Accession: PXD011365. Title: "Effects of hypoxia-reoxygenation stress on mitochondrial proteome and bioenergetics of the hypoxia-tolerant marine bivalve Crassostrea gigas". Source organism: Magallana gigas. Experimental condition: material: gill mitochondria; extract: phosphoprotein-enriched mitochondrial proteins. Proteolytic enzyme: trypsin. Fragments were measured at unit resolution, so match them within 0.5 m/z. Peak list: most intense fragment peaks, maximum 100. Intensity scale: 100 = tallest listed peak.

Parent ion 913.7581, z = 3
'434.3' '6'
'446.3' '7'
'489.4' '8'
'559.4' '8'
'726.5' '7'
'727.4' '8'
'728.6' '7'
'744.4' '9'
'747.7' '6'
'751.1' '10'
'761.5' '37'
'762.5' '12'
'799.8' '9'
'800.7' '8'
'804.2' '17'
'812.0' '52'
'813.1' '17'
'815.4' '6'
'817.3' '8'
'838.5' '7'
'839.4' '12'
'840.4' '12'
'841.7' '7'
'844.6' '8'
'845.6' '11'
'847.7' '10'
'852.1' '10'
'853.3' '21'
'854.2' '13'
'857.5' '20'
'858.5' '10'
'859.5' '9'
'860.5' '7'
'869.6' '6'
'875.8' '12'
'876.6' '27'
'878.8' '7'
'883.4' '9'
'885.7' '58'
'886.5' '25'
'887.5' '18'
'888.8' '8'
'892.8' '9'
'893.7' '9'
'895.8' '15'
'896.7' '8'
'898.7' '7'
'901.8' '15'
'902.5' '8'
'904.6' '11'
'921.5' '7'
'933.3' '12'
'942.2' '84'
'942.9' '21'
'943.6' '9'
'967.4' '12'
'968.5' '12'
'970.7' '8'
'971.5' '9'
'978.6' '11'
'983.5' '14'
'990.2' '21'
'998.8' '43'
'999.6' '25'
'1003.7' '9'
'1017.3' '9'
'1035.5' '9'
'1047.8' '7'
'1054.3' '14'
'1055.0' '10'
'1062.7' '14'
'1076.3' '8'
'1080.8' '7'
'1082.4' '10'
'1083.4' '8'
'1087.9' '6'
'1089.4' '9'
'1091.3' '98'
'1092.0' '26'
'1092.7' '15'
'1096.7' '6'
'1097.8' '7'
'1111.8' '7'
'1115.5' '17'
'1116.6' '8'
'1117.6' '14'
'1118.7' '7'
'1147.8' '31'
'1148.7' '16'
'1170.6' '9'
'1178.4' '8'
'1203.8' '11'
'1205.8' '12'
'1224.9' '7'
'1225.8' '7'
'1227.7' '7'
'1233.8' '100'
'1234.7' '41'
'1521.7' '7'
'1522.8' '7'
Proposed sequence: LC[+57.0215]GDLGQILFTPMDSIYHEDQMR
Probability: 99%
Elemental formula: C118H183N31O38S3; Precursor error: +0.8 ppm; Explained intensity: 43%; Backbone bonds with an ion: 13 of 22; Precursor neutral mass: 2738.252 Da
Fragment annotation:
434.3	y3
815.4	y6
978.6	y7
1178.4	y9
1521.7	y12
761.5	y12++
812.0	y13++
885.7	y14++
942.2	y15++
998.8	y16++
1062.7	y17++
1147.8	y19++
1233.8	y21++
446.3	b4
559.4	b5
744.4	b7
857.5	b8
970.7	b9
1117.6	b10
839.4	b8-H2O
1091.3	y18++ or y8
858.5	b8 isotope
1118.7	b10 isotope
1522.8	y12 isotope